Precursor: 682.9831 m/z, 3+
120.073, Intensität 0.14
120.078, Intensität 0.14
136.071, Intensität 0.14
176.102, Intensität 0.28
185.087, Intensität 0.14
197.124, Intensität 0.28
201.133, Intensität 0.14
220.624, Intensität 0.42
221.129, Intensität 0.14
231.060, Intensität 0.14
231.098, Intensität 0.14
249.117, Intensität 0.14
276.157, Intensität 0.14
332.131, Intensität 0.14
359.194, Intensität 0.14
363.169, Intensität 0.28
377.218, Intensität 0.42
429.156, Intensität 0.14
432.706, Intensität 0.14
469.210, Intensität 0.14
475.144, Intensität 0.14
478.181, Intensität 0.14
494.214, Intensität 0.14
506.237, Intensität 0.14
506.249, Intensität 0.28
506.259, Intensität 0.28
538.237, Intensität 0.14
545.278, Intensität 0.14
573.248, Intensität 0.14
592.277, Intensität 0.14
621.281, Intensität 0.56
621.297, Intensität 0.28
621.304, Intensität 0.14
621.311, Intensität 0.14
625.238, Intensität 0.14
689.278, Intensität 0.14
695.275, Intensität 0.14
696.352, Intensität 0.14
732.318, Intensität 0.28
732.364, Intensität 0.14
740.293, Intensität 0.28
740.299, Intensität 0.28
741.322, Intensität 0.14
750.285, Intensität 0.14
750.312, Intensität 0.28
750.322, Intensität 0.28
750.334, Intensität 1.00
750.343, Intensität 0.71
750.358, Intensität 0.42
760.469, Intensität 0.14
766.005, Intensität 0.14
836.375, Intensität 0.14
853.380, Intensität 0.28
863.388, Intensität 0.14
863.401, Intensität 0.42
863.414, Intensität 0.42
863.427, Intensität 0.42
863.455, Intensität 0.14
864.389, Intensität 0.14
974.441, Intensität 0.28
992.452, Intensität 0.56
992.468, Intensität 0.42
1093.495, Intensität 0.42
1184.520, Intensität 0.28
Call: FTNFDDITTEIEDETTR, confident, 99%
PTMs: none
Formula: C87H131N21O36
Mass error: +10.2 ppm
Intensity explained: 32%
Backbone bonds with an ion: 10 of 16
Taxon: Chlamydomonas reinhardtii
Neutral mass: 2045.927 Da
Residues the ladder does not order: F1-N3, F4-D6, T15-R17
Interpreted peaks: 621.281 y5 | 992.452 y8 | 377.218 y3 | 863.414 y7 | 1093.495 y9 | 363.169 b3 | 506.259 y4 | 732.318 y6-H2O | 740.293 b6 | 750.322 y6 | 853.380 b7 | 974.441 y8-H2O | 1184.520 b10 | 120.078 imm. F | 221.129 a2

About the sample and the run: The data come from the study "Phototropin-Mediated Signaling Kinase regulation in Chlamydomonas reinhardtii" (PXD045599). The sample originates from Chlamydomonas reinhardtii. The proteins had been digested by trypsin. Instrument used: TripleTOF 5600.